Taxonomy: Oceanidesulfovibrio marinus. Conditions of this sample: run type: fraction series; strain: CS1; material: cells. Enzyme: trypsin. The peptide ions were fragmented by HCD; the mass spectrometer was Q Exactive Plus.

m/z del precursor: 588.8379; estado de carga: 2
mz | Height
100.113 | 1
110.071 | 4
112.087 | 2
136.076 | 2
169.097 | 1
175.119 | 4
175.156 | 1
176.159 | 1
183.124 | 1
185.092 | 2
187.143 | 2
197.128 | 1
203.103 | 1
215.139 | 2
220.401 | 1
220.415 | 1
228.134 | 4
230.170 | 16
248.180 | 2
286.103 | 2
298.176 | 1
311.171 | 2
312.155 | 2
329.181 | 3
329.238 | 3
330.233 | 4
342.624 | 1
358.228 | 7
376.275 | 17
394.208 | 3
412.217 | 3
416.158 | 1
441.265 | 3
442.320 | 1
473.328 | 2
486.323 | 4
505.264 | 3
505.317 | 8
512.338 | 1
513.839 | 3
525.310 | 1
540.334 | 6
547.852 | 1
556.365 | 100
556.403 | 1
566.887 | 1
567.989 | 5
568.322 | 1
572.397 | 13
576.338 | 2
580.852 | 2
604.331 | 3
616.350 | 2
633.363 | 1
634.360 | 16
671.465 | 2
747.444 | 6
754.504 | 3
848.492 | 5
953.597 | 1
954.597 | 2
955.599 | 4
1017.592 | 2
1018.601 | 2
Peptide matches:
- GGLTTIEEK[TMT6plex] - 99%
PTMs: a TMT 6/10/11-plex tag on K9
Elemental formula: C48[13C]4H90N11[15N]O18
Calculated mass: 1175.6601 Da
Error: +1.0 ppm
Bond coverage: 6 of 8
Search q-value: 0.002
Neutral mass: 1175.661 Da
Ion assignments:
228.134,b3
230.170,intact tag
311.171,b4-H2O
329.181,b4
376.275,y1
412.217,b5-H2O
505.317,y2
616.350,y3-H2O
634.360,y3
747.444,y4
848.492,y5